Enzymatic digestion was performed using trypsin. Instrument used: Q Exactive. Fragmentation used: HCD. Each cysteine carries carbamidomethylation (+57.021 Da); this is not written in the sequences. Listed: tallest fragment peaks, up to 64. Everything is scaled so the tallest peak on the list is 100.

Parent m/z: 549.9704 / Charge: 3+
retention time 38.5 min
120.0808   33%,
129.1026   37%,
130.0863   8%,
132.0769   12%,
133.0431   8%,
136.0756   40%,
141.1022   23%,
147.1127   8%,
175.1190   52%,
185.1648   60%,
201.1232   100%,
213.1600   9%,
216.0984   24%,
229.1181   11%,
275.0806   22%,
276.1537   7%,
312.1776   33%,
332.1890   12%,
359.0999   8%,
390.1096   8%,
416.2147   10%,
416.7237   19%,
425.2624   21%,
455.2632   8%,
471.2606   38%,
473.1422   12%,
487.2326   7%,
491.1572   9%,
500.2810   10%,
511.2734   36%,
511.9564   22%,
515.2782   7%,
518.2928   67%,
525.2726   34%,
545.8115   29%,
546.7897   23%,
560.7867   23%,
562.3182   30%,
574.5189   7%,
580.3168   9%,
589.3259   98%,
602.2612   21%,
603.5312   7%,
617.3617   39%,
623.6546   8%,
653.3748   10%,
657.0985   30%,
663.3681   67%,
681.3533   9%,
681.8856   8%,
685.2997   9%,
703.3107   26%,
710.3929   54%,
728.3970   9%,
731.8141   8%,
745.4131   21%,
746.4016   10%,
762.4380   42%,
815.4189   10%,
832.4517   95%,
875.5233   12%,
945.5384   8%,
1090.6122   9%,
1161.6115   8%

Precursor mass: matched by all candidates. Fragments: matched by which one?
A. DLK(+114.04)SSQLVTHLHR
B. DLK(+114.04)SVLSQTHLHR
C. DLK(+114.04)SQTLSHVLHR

DLK(+114.04)SSQLVTHLHR (A). Count the b and y ions that match: 14 for A, 12 for B and 9 for C.

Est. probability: 0.99
Identified fragments:
175.1190 → y1
312.1776 → y2
425.2624 → y3
562.3182 → y4
663.3681 → y5
332.1890 → y5++
762.4380 → y6
875.5233 → y7
1090.6122 → y9
545.8115 → y9++
589.3259 → y10++
710.3929 → y11++
229.1181 → b2
471.2606 → b3
745.4131 → y6-NH3
580.3168 → y10-H2O++
728.3970 → b12-H2O++
201.1232 → a2
185.1648 → internal LV-CO
213.1600 → internal LV
216.0984 → internal SQ
416.2147 → internal SSQL